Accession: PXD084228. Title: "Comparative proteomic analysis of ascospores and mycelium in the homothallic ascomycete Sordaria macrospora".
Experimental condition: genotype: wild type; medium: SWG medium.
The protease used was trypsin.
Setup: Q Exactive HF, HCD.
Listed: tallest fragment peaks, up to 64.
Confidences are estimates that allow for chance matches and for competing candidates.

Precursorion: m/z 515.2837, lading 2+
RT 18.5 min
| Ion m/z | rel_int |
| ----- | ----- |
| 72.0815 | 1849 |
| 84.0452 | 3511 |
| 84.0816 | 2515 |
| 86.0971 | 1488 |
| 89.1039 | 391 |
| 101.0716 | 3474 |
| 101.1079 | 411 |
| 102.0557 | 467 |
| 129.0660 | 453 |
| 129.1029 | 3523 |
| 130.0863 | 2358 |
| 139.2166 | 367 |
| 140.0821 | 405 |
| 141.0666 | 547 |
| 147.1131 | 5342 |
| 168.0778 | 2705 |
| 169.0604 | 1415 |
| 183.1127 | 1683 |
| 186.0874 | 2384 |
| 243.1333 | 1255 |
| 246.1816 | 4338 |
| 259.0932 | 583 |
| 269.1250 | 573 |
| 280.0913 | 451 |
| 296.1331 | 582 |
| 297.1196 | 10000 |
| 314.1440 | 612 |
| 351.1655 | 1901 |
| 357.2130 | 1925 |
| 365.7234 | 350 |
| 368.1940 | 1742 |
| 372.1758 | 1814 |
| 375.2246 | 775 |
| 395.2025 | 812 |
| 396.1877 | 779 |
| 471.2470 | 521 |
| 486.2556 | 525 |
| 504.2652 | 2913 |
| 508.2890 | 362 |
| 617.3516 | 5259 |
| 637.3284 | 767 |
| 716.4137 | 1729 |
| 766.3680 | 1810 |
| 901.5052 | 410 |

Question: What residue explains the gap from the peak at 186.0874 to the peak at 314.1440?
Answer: A difference of 128.0566 is observed; it matches glutamine (Q), residue mass 128.0586.

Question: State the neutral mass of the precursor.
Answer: Applying (m/z − 1.00728) × 2 yields 1028.553 Da.

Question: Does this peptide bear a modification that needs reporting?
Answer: No, none to report.

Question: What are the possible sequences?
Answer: QGQVLEEVK, 0.99

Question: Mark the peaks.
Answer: {"immonium V": 72.0815, "immonium E-H2O": 84.0452, "immonium K-NH3": 84.0816, "immonium L/I": 86.0971, "a1": 101.0716, "immonium K": 101.1079, "immonium E": 102.0557, "y1-H2O": 129.1029, "y1-NH3": 130.0863, "y1": 147.1131, "b2-H2O": 168.0778, "b2-NH3": 169.0604, "b2": 186.0874, "int LE": 243.1333, "y2": 246.1816, "int EE": 259.0932, "b3-H2O": 296.1331, "b3-NH3": 297.1196, "b3": 314.1440, "y3-H2O": 357.2130, "int LEE": 372.1758, "y3": 375.2246, "b4-H2O": 395.2025, "b4-NH3": 396.1877, "int VLEE": 471.2470, "y4-H2O": 486.2556, "y4": 504.2652, "b5-H2O": 508.2890, "y5": 617.3516, "b6-H2O": 637.3284, "y6": 716.4137, "b7-H2O": 766.3680, "y8": 901.5052}

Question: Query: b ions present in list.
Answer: b2 and b3.